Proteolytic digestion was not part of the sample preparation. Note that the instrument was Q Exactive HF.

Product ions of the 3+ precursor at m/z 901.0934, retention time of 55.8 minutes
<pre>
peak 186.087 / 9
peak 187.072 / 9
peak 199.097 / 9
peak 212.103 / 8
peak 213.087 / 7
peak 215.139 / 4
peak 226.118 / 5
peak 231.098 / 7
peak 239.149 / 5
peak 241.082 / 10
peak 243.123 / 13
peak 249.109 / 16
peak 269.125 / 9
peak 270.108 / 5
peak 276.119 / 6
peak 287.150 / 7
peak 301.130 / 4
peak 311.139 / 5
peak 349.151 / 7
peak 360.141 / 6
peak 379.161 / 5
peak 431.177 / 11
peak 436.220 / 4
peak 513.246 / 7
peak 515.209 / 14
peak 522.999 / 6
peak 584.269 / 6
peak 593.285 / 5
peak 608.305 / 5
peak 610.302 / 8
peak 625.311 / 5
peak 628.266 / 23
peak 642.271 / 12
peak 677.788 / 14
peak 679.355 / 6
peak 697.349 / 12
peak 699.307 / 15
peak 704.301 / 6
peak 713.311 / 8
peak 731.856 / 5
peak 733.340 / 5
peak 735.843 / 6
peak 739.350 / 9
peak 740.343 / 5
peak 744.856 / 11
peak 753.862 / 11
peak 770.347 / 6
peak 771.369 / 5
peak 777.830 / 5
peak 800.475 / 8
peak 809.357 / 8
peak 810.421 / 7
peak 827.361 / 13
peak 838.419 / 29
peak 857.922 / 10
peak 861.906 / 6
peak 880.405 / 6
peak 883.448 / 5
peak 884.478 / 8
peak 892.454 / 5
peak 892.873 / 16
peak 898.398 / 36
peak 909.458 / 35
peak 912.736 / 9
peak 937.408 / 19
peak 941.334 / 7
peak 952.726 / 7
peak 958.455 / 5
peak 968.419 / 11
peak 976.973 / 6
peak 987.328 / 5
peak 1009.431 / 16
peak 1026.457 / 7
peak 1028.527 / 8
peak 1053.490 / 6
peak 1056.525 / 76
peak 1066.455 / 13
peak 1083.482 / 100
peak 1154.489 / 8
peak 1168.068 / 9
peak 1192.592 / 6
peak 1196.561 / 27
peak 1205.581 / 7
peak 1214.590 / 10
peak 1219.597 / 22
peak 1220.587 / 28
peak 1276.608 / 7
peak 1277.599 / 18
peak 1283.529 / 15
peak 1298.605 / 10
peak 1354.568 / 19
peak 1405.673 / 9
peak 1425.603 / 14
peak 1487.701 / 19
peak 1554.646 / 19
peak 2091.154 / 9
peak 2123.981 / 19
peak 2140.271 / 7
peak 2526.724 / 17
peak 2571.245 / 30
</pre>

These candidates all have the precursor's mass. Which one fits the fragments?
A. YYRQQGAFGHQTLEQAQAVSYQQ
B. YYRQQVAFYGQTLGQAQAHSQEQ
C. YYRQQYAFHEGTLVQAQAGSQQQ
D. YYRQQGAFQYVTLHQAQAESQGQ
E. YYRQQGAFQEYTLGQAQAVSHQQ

B (YYRQQVAFYGQTLGQAQAHSQEQ). Matched b and y ions: 1 for A, 15 for B, 1 for C, 3 for D and 2 for E.

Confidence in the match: 99%
Fragment ions:
186.087	int GQ
215.139	int TL
276.119	y2
311.139	int FY
349.151	int YGQ
593.285	b4-H2O
610.302	b9 2+
628.266	y5
699.307	y6
733.340	y14-NH3 2+
739.350	b5
744.856	b12-NH3 2+
809.357	y7-H2O
810.421	a6
827.361	y7
838.419	b6
898.398	y8
909.458	b7
1009.431	y9-NH3
1026.457	y9
1028.527	a8
1056.525	b8
1066.455	y10-NH3
1083.482	y10
1196.561	y11
1219.597	b9
1276.608	b10
1487.701	b12-H2O